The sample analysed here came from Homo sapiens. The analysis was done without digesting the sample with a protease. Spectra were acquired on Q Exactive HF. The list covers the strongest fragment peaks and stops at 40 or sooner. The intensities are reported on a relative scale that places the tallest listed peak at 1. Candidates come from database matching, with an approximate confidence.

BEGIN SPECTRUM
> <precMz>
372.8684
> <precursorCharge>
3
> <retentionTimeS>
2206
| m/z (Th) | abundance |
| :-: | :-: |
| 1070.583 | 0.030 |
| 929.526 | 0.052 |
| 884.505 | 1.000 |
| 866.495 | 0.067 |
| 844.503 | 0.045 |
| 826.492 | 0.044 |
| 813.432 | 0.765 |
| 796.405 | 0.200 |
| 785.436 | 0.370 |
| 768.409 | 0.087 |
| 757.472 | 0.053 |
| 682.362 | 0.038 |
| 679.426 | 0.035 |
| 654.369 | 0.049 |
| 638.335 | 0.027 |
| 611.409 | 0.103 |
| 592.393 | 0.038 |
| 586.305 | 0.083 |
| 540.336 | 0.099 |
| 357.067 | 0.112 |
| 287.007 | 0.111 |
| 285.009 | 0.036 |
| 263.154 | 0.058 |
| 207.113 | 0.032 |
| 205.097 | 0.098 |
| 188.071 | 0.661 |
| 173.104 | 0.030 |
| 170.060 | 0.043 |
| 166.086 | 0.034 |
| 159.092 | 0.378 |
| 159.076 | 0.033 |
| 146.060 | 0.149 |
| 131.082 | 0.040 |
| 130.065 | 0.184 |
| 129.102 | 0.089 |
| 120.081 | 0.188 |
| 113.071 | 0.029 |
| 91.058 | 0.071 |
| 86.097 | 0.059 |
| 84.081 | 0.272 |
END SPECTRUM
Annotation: 205.10 (y1); 159.08 (b2); 586.31 (b5); 813.43 (b7); 682.36 (b6-NH3); 796.41 (b7-NH3); 131.08 (a2); 785.44 (a7); 540.34 (int RRLN); 86.10 (Imm-L/I); 159.09 (Imm-W)
Possible sequences:
1. GTDRRLNVW (0.99)
Chemical formula: C48H77N17O14 | Monoisotopic mass: 1115.5836 Da | Precursor error: -0.2 ppm | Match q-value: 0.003